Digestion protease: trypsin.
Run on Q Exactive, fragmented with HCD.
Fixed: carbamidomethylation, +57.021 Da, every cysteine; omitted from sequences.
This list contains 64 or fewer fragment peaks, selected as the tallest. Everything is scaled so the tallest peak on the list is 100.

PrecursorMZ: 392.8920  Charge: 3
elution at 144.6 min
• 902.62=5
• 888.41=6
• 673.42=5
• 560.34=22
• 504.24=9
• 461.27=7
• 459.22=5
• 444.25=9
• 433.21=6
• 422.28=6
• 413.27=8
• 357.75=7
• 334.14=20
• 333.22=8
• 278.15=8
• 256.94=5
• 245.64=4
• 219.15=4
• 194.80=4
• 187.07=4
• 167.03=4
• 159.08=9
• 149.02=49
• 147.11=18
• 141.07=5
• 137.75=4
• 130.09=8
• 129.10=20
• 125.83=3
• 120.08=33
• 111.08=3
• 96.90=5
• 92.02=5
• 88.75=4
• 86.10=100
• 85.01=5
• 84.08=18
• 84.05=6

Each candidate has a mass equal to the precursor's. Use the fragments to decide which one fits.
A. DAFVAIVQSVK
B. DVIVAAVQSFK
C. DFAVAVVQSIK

A - DAFVAIVQSVK.

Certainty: secure
Fragment ions: 84.05 -> imm. Q-17, 84.08 -> imm. K-17, 86.10 -> imm. L/I, 120.08 -> imm. F, 129.10 -> y1-18, 130.09 -> y1-17, 147.11 -> y1, 159.08 -> a2, 187.07 -> b2, 333.22 -> y3, 334.14 -> b3, 413.27 -> y8-18^2, 422.28 -> y8^2, 433.21 -> b4, 444.25 -> y4-17, 461.27 -> y4, 504.24 -> b5, 560.34 -> y5, 673.42 -> y6